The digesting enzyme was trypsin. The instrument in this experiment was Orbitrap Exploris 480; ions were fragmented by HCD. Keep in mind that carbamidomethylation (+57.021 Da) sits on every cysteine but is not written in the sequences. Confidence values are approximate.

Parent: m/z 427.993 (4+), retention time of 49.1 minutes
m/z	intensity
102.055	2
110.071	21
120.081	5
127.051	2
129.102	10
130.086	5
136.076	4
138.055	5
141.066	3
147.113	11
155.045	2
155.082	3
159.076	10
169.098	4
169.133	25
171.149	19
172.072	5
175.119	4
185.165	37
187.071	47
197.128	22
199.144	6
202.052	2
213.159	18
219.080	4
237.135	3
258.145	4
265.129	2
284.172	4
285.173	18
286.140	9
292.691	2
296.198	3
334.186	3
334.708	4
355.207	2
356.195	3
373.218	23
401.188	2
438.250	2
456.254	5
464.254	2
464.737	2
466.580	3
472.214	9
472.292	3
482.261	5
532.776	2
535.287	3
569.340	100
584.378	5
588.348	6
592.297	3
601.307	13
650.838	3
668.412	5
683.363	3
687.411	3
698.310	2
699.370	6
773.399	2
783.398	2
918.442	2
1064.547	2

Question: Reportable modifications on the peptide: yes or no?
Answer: None to report.

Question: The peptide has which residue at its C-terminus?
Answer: Lysine, written K.

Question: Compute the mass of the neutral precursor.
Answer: From (m/z − 1.00728) × 4 we get 1707.943 Da.

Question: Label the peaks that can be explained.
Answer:
  147.113 y1+ +K
  284.172 y2+ +H
  355.207 y3+ +A
  456.254 y4+ +T
  569.340 y5+ +L
  285.173 y5++
  1064.547 y10+
  532.776 y10++
  601.307 y11++ +H
  650.838 y12++ +V
  699.370 y13++ +P
  466.580 y13+++
  213.159 b2+ +IV
  129.102 y1-H2O+
  130.086 y1-NH3+
  438.250 y4-H2O+
  592.297 y11-H2O++
  185.165 a2+
  159.076 int GE-CO
  169.133 int VP-CO
  171.149 int VV-CO
  187.071 int GE
  197.128 int VP
  199.144 int VV
  237.135 int VH
  296.198 int VVP
  334.186 int PVH
  102.055 Imm-E
  110.071 Imm-H

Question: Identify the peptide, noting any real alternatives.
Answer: IVVPVHGEATHLTAHK 99%

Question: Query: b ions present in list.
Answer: b2.